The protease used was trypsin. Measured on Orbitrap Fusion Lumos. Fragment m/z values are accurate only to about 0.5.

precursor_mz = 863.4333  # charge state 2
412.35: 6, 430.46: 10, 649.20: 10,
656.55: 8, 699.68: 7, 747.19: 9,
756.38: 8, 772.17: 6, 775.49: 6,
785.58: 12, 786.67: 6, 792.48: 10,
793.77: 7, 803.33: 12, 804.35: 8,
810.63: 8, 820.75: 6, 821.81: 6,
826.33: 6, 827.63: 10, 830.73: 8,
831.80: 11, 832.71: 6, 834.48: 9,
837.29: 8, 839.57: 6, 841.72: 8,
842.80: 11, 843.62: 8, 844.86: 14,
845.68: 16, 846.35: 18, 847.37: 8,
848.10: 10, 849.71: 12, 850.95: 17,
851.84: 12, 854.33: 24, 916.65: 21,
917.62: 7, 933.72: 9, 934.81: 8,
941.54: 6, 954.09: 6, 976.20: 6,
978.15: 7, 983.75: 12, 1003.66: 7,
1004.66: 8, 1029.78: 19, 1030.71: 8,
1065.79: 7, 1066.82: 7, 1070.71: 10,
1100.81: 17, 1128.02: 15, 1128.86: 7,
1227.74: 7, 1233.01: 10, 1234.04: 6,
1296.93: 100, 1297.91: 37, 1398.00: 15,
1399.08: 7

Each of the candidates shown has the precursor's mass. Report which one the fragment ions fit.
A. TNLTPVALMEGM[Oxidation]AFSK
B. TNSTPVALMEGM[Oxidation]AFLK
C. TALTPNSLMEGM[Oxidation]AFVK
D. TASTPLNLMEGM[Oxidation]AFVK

(A)
In terms of matched b and y ions, the counts are 15 for A, 1 for B, 1 for C and 0 for D.

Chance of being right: 0.99
Ions assigned: b(4)-H2O = 412.35 | b(4) = 430.46 | y(12)++ = 649.20 | y(6) = 656.55 | y(13)++ = 699.68 | y(14)++ = 756.38 | y(7) = 785.58 | y(7) isotope = 786.67 | b(8)-NH3 = 793.77 | b(8) = 810.63 | y(8) = 916.65 | y(8) isotope = 917.62 | y(9) = 1029.78 | y(9) isotope = 1030.71 | b(10) = 1070.71 | y(10) = 1100.81 | y(12) = 1296.93 | y(12) isotope = 1297.91 | y(13) = 1398.00 | y(13) isotope = 1399.08